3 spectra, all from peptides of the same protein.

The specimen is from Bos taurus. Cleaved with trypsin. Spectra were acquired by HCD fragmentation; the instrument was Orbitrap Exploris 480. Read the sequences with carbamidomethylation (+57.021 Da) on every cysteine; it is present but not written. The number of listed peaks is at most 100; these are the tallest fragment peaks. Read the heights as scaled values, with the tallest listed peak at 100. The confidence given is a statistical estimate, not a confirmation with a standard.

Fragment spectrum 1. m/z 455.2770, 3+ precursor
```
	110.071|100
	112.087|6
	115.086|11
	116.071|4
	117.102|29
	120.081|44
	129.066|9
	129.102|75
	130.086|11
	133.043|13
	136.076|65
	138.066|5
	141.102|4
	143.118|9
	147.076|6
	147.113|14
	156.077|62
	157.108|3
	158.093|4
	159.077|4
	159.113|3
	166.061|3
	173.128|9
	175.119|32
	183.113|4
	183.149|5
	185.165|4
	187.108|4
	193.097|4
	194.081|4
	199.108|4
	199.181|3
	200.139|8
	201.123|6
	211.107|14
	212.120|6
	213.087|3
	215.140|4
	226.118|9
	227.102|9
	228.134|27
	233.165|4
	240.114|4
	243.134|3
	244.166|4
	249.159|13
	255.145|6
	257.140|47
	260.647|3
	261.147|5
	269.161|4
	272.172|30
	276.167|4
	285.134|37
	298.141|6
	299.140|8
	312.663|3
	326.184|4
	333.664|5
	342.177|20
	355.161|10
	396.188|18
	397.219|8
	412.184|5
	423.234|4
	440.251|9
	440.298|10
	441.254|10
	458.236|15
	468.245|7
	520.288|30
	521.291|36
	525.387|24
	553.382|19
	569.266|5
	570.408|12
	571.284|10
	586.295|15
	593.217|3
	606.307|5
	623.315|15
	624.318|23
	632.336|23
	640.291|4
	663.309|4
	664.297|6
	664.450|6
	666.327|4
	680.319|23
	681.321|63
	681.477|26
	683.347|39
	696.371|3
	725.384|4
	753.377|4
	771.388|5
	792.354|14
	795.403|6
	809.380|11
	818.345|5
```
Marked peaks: 112.087 = imm(R-NH3); 157.108 = y1-H2O; 158.093 = y1-NH3; 175.119 = y1; 255.145 = y2-NH3; 272.172 = y2; 285.134 = y5-NH3++; 333.664 = y6-NH3++; 342.177 = y6++; 397.219 = y7-H2O++; 412.184 = internal PQGE; 440.298 = b4; 458.236 = y4; 525.387 = a5; 553.382 = b5; 569.266 = y5-NH3; 586.295 = y5; 664.450 = b6-NH3; 666.327 = y6-NH3; 681.477 = b6; 683.347 = y6
Putative peptide: RIIGLKPQGEPR
Confidence in the match: 0.99

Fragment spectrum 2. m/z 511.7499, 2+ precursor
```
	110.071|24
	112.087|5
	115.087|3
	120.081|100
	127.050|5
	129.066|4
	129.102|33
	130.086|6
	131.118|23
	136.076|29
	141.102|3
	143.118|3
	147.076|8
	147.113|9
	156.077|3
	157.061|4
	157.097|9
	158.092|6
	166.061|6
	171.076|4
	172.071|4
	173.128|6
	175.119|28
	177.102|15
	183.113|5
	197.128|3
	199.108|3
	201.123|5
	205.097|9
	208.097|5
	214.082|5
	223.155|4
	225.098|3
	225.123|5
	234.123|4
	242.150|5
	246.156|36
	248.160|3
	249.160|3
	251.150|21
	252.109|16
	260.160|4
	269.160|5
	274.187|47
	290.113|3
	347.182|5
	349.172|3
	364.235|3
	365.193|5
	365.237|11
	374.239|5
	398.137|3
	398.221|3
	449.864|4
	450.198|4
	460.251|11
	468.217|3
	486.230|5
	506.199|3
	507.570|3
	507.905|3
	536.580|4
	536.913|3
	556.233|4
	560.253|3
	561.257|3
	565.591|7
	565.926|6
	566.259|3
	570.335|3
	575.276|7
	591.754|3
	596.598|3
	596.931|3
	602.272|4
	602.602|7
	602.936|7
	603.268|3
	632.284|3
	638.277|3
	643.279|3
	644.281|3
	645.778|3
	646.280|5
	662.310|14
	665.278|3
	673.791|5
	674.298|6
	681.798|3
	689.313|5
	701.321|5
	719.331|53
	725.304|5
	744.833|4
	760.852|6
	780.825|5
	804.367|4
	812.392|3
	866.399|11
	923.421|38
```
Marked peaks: 112.087 = imm(R-NH3); 120.081 = imm(F); 129.102 = a2; 157.097 = b2; 158.092 = y1-NH3; 175.119 = y1; 177.102 = internal GF-CO; 205.097 = internal GF; 274.187 = y2; 460.251 = y4; 575.276 = y5; 662.310 = y6; 701.321 = y7-H2O; 719.331 = y7; 866.399 = y8; 923.421 = y9
Putative peptide: VGFGSDADVR
Confidence in the match: 0.99

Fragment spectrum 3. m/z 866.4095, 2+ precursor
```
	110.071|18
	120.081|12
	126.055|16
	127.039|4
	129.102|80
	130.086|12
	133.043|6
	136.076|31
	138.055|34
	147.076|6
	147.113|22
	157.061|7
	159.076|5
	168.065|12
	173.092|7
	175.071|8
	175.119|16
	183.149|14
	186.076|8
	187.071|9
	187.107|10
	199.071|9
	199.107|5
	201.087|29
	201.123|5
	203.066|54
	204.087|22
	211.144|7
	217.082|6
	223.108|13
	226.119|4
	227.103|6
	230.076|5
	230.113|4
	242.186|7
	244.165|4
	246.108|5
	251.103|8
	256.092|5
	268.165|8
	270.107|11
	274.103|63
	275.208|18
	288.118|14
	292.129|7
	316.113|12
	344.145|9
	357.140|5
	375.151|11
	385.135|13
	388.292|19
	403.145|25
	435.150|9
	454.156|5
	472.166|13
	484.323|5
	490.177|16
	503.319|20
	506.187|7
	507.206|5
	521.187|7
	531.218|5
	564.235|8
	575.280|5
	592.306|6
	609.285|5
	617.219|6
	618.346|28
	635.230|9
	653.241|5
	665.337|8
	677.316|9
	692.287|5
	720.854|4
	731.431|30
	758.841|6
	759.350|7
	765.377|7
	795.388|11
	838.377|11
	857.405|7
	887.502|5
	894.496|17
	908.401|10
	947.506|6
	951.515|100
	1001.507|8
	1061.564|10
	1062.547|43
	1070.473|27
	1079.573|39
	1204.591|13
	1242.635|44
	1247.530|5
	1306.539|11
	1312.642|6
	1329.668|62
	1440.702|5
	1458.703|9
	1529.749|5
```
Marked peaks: 129.102 = y1-H2O; 130.086 = y1-NH3; 136.076 = imm(Y); 147.113 = y1; 159.076 = internal DA-CO; 173.092 = internal AE-CO; 175.071 = a2; 187.071 = internal DA; 199.071 = internal ES-H2O; 201.087 = internal AE; 203.066 = b2; 217.082 = internal ES; 223.108 = internal SY-CO; 242.186 = internal LK; 246.108 = a3; 251.103 = internal SY; 256.092 = b3-H2O; 270.107 = internal AES-H2O; 274.103 = b3; 275.208 = y2; 288.118 = internal AES; 292.129 = internal YQ; 316.113 = internal DAE; 344.145 = internal IDD; 375.151 = a4; 385.135 = b4-H2O; 388.292 = y3; 403.145 = b4; 472.166 = b5-H2O; 490.177 = b5; 503.319 = y4; 507.206 = internal YIDD; 618.346 = y5; 635.230 = b6-H2O; 653.241 = b6; 665.337 = y11++; 720.854 = y12-H2O++; 731.431 = y6; 765.377 = y13++; 857.405 = parent-H2O++; 894.496 = y7; 951.515 = y8; 1061.564 = y9-H2O; 1062.547 = y9-NH3; 1079.573 = y9; 1242.635 = y10; 1312.642 = y11-NH3; 1329.668 = y11; 1440.702 = y12-H2O; 1458.703 = y12; 1529.749 = y13
Putative peptide: SDAESYQGYIDDLKK
Confidence in the match: 0.99

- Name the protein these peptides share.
  Sodium/potassium-transporting ATPase subunit beta-3 (ATP1B3, Q3T0C6).

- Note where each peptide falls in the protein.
  SDAESYQGYIDDLKK (98-112), RIIGLKPQGEPR (177-188), VGFGSDADVR (235-244).

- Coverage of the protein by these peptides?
  They cover 13% of the protein, 37 of its 279 residues.